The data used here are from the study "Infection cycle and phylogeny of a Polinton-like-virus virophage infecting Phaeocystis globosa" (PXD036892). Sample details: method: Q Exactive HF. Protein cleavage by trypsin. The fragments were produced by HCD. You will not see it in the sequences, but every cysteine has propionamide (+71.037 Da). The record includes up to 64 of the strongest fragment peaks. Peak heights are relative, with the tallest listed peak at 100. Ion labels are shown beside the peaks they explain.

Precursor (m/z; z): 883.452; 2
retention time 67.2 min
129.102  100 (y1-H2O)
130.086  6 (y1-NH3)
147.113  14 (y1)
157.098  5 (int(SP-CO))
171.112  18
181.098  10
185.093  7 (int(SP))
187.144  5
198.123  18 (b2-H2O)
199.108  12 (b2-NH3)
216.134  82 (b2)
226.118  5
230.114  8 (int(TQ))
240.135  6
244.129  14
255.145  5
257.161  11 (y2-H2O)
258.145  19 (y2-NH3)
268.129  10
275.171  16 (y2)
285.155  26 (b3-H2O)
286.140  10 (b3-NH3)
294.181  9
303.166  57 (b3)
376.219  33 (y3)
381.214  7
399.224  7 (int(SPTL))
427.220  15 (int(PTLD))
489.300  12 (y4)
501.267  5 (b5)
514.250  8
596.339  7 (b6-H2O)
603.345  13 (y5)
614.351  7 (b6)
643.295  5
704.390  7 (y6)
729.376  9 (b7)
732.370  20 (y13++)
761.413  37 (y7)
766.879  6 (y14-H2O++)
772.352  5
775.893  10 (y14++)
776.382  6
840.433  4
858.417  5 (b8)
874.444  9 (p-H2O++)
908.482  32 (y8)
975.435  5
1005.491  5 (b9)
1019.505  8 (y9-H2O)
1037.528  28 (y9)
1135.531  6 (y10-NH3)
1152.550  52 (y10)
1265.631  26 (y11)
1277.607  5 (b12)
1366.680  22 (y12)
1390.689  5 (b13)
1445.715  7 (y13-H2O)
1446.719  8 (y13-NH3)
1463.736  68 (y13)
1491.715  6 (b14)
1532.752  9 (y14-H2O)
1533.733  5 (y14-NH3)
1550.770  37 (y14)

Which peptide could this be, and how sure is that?
SKSPTLDEFGTNLTQK
Certainty: near certain

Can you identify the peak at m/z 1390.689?
For m/z 1390.689, the assignment is b13: the first 13 residues (SKSPTLDEFGTNL), charge 1+.